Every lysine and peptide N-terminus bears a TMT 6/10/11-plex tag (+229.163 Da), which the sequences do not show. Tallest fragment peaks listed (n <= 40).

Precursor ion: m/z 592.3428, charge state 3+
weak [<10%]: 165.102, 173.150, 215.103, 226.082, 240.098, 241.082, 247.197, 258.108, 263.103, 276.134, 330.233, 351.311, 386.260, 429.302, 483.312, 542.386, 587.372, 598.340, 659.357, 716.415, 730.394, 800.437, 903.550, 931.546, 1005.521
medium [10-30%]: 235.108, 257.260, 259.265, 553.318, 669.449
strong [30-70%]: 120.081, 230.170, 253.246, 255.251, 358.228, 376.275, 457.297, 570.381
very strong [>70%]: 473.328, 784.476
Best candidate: QVLVDFQENPK
Estimated confidence: confident, 99%
Not ruled out: n/a
Mods: only the fixed ones; Molecular formula: C75[13C]8H133N17[15N]2O23; Backbone bonds with an ion: 10 of 10; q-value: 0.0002; Source protein: Hsp70-Hsp90 organizing protein 2 (KIW84_025240, A0A9D4YIN8); Position in protein: 543-553; Taxon: Pisum sativum; Measured neutral mass: 1774.007 Da; Order not shown by the fragments: none
Fragment annotation: 376.275: y1, 473.328: y2, 587.372: y3, 716.415: y4, 358.228: b1, 457.297: b2, 570.381: b3, 669.449: b4, 784.476: b5, 931.546: b6, 330.233: a1, 429.302: a2, 542.386: a3, 903.550: a6, 215.103: internal VD, 235.108: internal DF-CO, 240.098: internal QE-H2O, 258.108: internal QE, 263.103: internal DF, 276.134: internal FQ, 120.081: imm(F), 230.170: whole tag

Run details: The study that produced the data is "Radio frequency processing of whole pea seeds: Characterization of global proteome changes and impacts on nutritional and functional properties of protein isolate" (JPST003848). Sample species: Lathyrus oleraceus subsp. oleraceus. Conditions of this sample: material: seed protein isolate. The proteins underwent trypsin digestion. The instrument in this experiment was Q Exactive.